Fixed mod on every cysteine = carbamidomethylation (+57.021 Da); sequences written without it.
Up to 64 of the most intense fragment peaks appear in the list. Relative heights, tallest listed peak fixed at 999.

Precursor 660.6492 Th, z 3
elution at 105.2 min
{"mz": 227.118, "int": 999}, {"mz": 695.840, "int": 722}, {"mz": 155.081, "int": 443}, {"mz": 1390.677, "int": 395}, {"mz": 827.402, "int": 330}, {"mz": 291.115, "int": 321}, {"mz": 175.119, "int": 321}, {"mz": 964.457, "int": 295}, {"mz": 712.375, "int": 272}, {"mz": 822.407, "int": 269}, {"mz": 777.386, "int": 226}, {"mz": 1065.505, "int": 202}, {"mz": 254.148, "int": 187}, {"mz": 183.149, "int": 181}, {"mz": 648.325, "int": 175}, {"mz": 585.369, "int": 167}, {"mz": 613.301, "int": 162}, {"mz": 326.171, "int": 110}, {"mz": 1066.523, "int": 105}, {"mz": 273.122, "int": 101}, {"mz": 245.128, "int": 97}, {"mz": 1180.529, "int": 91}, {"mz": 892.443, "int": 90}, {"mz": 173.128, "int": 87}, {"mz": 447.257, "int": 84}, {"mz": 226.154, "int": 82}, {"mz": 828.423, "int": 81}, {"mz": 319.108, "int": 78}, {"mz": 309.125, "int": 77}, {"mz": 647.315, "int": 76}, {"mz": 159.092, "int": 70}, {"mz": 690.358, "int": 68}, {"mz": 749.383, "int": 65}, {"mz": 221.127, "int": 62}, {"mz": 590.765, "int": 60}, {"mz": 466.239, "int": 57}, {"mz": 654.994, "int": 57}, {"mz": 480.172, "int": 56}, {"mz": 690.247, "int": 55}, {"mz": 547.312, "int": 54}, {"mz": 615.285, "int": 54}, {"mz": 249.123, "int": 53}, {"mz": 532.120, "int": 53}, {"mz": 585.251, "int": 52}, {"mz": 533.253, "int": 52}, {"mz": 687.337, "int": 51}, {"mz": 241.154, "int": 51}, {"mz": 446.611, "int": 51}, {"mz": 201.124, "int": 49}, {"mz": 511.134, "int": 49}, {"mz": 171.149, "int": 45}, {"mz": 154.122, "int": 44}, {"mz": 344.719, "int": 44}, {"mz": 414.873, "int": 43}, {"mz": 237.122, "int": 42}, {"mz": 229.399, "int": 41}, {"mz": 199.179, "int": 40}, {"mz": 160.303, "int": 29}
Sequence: (+42.01)-M(+15.99)FPGVPLDTHDVFQYR
P(correct): 0.99
Modifications: acetylation on the N-terminus and oxidation on M1 | Share of listed intensity explained: 54% | Bond coverage: 11 of 15 | Protein: Matrix metalloproteinase-9 (MMP9, P14780) | Residues: 653-668 | Taxon: Homo sapiens | Neutral mass: 1978.926 Da | Order taken from the database: M1-F2, P3-V5, Q14-Y15
Ions assigned:
695.84	y11++
155.08	internal PG
1390.68	y11
827.40	y6
175.12	y1
964.46	y7
712.38	y5
822.41	y14++
1065.51	y8
254.15	internal PGV
613.30	y4
326.17	internal PLD
273.12	b2-CH4SO
245.13	internal FP
1180.53	y9
319.11	b2-H2O
309.13	a2
647.32	y10++
590.77	y9++
466.24	y3
533.25	y8++
687.34	y11-NH3++

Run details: Source organism: Homo sapiens. Sample details: material: monocyte culture supernatant (secretome); method: SDS-PAGE in-gel digest, nanoLC-MS/MS Q Exactive HCD, label-free. Protease: trypsin. Peptide fragmentation: HCD.